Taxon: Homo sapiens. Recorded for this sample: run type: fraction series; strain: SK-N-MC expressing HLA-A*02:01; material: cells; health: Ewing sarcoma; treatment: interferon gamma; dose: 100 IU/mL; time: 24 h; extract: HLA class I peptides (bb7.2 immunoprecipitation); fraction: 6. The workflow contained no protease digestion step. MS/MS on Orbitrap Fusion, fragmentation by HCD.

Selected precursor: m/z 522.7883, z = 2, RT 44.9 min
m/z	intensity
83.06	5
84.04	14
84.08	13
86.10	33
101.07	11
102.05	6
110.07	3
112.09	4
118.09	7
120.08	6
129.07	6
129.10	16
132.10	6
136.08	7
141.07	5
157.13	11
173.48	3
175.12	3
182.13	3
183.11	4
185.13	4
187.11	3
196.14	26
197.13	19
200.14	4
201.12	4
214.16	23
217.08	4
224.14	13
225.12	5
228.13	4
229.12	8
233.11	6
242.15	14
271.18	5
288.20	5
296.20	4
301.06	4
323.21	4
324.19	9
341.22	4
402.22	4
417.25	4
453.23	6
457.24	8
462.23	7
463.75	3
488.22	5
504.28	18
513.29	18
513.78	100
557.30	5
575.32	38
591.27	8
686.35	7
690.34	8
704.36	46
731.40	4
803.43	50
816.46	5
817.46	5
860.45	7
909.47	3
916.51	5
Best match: QLVEASERL (almost certain)
Species: Homo sapiens | Observed mass: 1043.562 Da
Annotated peaks: {"imm E-H2O": 84.04, "imm L/I": 86.10, "a1": 101.07, "imm E": 102.05, "imm R-NH3": 112.09, "y1": 132.10, "internal-VE-CO": 201.12, "a2": 214.16, "internal-SE": 217.08, "b2-H2O": 224.14, "b2-NH3": 225.12, "internal-VE": 229.12, "b2": 242.15, "y2-NH3": 271.18, "y2": 288.20, "b3-H2O": 323.21, "b3-NH3": 324.19, "b3": 341.22, "y7++": 402.22, "y3": 417.25, "b4-NH3": 453.23, "b8++": 457.24, "y4": 504.28, "prec-H2O++": 513.78, "y5": 575.32, "y6-H2O": 686.35, "y6": 704.36, "y7": 803.43, "y8": 916.51}